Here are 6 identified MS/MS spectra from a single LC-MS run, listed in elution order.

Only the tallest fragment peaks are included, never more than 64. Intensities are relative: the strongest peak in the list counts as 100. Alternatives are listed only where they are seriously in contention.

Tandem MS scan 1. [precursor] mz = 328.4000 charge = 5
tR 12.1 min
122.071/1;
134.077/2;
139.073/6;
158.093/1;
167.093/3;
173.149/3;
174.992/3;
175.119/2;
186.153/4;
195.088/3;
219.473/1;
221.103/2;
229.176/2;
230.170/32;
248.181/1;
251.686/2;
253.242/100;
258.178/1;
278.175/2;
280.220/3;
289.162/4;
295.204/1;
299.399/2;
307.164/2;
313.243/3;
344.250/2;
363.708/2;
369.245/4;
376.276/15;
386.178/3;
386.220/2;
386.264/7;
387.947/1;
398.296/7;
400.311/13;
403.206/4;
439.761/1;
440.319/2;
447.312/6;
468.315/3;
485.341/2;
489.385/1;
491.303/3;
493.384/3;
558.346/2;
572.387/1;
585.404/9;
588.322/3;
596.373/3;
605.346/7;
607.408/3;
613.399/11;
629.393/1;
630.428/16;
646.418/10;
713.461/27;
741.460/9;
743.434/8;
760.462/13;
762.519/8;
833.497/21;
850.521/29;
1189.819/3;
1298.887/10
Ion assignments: 230.170 -> cleaved tag, 713.461 -> a4, 376.276 -> y1, 760.462 -> y5, 613.399 -> b3, 646.418 -> y4, 585.404 -> a3, 741.460 -> b4, 743.434 -> y5-NH3, 468.315 -> b2-NH3, 596.373 -> b3-NH3, 485.341 -> b2, 439.761 -> b5++, 295.204 -> y3++, 258.178 -> y2-NH3++, 629.393 -> y4-NH3
Best candidate: [+229.1629]-RVQQHNGGRK[+229.1629] 99%
Molecular formula: C63[13C]8H122N24[15N]2O18
Theoretical neutral mass: 1636.9639 Da
Precursor error: -0.2 ppm
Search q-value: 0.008
Neutral mass: 1636.964 Da

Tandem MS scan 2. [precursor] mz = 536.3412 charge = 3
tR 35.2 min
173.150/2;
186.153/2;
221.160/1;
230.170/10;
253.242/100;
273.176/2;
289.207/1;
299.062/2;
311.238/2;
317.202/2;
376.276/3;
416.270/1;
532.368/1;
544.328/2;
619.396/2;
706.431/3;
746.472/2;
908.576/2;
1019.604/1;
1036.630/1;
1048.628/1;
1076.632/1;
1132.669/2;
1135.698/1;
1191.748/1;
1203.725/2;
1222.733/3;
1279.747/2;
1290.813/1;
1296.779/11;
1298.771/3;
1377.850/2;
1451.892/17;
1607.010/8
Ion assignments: 230.170 -> cleaved tag, 1607.010 -> p, 706.431 -> y5, 376.276 -> y1, 317.202 -> b1, 1132.669 -> b7, 619.396 -> y4, 544.328 -> b3, 532.368 -> y3, 416.270 -> b2, 1290.813 -> y8, 1191.748 -> y7, 289.207 -> a1
Best candidate: [+229.1629]-SVQK[+229.1629]SSGVK[+229.1629] 90%
Molecular formula: C62[13C]12H130N15[15N]3O20
Theoretical neutral mass: 1606.0022 Da
Precursor error: -0.3 ppm
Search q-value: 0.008
Neutral mass: 1606.002 Da

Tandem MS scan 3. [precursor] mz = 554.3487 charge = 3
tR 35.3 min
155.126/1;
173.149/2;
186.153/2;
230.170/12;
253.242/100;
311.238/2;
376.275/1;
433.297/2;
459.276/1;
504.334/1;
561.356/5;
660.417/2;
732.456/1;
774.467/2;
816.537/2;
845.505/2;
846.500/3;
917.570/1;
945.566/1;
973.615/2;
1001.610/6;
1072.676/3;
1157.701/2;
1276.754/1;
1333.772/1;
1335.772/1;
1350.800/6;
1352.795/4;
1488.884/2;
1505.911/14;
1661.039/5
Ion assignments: 230.170 -> cleaved tag, 1001.610 -> b6, 1661.039 -> p, 561.356 -> y4, 433.297 -> y2, 660.417 -> y5, 1157.701 -> b8, 774.467 -> y6, 816.537 -> b4, 845.505 -> y7, 973.615 -> a6, 376.275 -> y1, 504.334 -> y3, 459.276 -> b3
Best candidate: [+229.1629]-GTAK[+229.1629]ANVGAGK[+229.1629] 90%
Molecular formula: C64[13C]12H132N17[15N]3O20
Theoretical neutral mass: 1660.0240 Da
Precursor error: +0.1 ppm
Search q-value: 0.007
Neutral mass: 1660.024 Da

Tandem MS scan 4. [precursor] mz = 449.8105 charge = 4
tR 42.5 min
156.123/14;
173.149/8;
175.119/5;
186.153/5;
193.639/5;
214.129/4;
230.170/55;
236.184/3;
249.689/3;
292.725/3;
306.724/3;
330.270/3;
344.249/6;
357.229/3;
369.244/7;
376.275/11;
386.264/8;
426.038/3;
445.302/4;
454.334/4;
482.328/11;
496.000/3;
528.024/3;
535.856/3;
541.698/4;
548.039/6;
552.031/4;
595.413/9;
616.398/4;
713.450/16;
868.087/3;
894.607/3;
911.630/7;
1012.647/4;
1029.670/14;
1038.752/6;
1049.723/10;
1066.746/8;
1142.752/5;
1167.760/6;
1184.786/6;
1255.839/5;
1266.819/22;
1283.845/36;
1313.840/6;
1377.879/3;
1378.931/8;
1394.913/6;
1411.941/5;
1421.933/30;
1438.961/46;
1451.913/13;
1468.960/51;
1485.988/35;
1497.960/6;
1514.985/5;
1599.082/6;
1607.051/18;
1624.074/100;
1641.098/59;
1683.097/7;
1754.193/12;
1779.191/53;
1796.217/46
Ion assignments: 230.170 -> cleaved tag, 1796.217 -> p, 713.450 -> y4-NH3, 482.328 -> b2-NH3, 376.275 -> y1, 1049.723 -> b5-NH3, 595.413 -> b3-NH3, 1066.746 -> b5, 1167.760 -> y6-NH3, 1184.786 -> y6, 1038.752 -> a5, 193.639 -> b1++, 616.398 -> y3-NH3, 445.302 -> p-H2O++++, 306.724 -> b3++, 535.856 -> y5-NH3++, 357.229 -> y4-NH3++
Best candidate: [+229.1629]-RILPK[+229.1629]PTRK[+229.1629] 90%
Molecular formula: C74[13C]12H153N20[15N]3O17
Theoretical neutral mass: 1795.2128 Da
Precursor error: +0.0 ppm
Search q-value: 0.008
Neutral mass: 1795.213 Da

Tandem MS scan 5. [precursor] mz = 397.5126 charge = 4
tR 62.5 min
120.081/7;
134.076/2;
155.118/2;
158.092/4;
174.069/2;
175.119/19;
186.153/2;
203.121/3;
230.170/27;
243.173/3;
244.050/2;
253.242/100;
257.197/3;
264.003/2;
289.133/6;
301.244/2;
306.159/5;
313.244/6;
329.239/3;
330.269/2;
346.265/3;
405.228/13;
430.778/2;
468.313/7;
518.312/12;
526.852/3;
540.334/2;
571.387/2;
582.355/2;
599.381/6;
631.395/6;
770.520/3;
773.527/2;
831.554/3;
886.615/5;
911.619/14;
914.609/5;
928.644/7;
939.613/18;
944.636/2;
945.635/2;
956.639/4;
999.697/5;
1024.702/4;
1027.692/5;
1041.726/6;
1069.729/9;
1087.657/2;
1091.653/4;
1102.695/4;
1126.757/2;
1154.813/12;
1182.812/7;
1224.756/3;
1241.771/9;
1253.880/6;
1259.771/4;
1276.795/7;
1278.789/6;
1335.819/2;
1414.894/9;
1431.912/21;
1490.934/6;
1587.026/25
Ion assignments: 230.170 -> cleaved tag, 1587.026 -> p, 175.119 -> y1, 939.613 -> b4-NH3, 405.228 -> y3, 1154.813 -> a6, 518.312 -> y4, 1241.771 -> y8-NH3, 1069.729 -> b5, 928.644 -> a4, 1182.812 -> b6, 468.313 -> b2-NH3, 1041.726 -> a5, 631.395 -> y5, 599.381 -> b3, 289.133 -> y2-NH3, 306.159 -> y2, 158.092 -> y1-NH3, 1102.695 -> y7, 956.639 -> b4, 526.852 -> b5-NH3++, 329.239 -> b1, 243.173 -> b2++, 571.387 -> a3, 582.355 -> b3-NH3, 301.244 -> a1
Best candidate: [+229.1629]-VRNK[+229.1629]LIVMR 99%
Molecular formula: C65[13C]8H133N19[15N]2O15S
Theoretical neutral mass: 1586.0220 Da
Precursor error: -0.4 ppm
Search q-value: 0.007
Neutral mass: 1586.021 Da

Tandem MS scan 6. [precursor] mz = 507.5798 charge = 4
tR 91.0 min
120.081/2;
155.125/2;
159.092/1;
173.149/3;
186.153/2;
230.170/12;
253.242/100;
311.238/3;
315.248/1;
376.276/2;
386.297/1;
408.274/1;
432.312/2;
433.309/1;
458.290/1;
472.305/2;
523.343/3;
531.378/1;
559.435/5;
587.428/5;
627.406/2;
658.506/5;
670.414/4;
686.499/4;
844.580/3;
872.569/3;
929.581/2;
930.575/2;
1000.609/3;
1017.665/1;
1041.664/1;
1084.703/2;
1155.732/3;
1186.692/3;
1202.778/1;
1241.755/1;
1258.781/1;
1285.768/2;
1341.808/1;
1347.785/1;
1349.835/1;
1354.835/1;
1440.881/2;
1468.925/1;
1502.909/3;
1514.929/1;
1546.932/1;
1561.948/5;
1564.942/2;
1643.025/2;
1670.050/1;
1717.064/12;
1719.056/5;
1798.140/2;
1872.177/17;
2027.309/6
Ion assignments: 230.170 -> cleaved tag, 2027.309 -> p, 559.435 -> a1, 587.428 -> b1, 658.506 -> a2, 670.414 -> y3, 686.499 -> b2, 1155.732 -> y6, 844.580 -> a3, 872.569 -> b3, 523.343 -> y2, 376.276 -> y1, 120.081 -> immonium F, 472.305 -> b4++, 1440.881 -> y8, 1084.703 -> y5, 159.092 -> immonium W, 1341.808 -> y7
Best candidate: [+229.1629]-K[+229.1629]VWAGK[+229.1629]FFK[+229.1629] 95%
Molecular formula: C89[13C]16H163N17[15N]4O18
Theoretical neutral mass: 2026.2903 Da
Precursor error: -0.1 ppm
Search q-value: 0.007
Neutral mass: 2026.290 Da

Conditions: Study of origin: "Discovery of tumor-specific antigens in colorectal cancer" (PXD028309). The sample is from Homo sapiens. The study searches for MHC class I-presented tumor-specific antigens in colorectal cancer using a proteogenomic approach with personalized RNA-seq databases. Immunopeptidomes were profiled from colorectal cancer cell lines (four TMT-multiplexed technical replicates per line) and from patient tumors with matched normal adjacent tissue multiplexed in one run per patient. Recorded for this sample: material: colon tissue (tumor and matched normal adjacent tissue); clinical group: colorectal cancer patient; extract: MHC class I immunoprecipitation (W6/32); tmt channels: normal adjacent tissue (126) and tumor (127N). The proteins were cleaved with trypsin. Source instrument: Orbitrap Exploris 480.